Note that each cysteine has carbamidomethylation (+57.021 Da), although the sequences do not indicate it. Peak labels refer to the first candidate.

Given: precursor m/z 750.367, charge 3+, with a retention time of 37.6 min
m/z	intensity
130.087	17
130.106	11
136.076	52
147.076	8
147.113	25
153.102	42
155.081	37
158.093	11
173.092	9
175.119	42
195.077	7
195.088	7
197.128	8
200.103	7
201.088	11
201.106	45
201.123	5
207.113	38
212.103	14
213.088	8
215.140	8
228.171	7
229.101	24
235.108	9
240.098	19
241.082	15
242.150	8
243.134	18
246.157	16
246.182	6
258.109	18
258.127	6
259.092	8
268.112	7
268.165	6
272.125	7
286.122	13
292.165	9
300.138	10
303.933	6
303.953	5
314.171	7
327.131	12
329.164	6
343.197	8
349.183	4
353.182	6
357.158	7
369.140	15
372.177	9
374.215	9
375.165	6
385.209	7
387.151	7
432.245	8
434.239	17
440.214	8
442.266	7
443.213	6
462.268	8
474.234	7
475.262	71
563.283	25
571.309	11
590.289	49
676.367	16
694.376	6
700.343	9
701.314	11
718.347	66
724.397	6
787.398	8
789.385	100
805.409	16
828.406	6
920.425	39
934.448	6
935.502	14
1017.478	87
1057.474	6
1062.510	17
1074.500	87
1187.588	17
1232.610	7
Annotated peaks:
m/z 175.119: y1 +R
m/z 246.157: y2 +A
m/z 374.215: y3 +Q
m/z 475.262: y4 +T
m/z 590.289: y5 +D
m/z 718.347: y6 +Q
m/z 789.385: y7 +A
m/z 920.425: y8 +M
m/z 1017.478: y9 +P
m/z 1074.500: y10 +G
m/z 1187.588: y11 +L
m/z 235.108: b2 +AY
m/z 434.239: b4 +KA
m/z 563.283: b5 +E
m/z 676.367: b6 +L
m/z 805.409: b7 +E
m/z 934.448: b8 +E
m/z 1062.510: b9 +Q
m/z 1232.610: b11 +LG
m/z 158.093: y1-17
m/z 700.343: y6-18
m/z 701.314: y6-17
m/z 1057.474: y10-17
m/z 787.398: b7-18
m/z 207.113: a2
m/z 155.081: int. GP
m/z 173.092: int. AE-28
m/z 200.103: int. AQ
m/z 201.088: int. AE
m/z 201.106: int. PM-28
m/z 215.140: int. EL-28
m/z 229.101: int. PM
m/z 240.098: int. EQ-18
m/z 241.082: int. EE-18
m/z 242.150: int. QL
m/z 243.134: int. EL
m/z 258.109: int. EQ
m/z 259.092: int. EE
m/z 268.165: int. LGP
m/z 286.122: int. GPM
m/z 292.165: int. YK
m/z 300.138: int. PMA
m/z 314.171: int. AEL
m/z 357.158: int. GPMA
m/z 369.140: int. EEQ-18
m/z 372.177: int. ELE
m/z 387.151: int. EEQ
m/z 442.266: int. KAEL
m/z 443.213: int. AELE
m/z 136.076: Imm-Y
Best candidate: AYKAELEEQLGPMAQDTQAR [0.99]
Modifications: none
Molecular formula: C95H153N27O34S
Calculated mass: 2248.0794 Da
Bonds covered: 17 of 19
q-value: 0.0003
Organism: Equus caballus
Order not shown by the fragments: A1-Y2, K3-A4

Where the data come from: The material is from Equus caballus. The sample: material: synovial fluid; health: osteochondrosis; extract: ProteoMiner low-abundance protein enrichment, on-bead tryptic digest. Cleaved with trypsin. These spectra were measured on Q Exactive.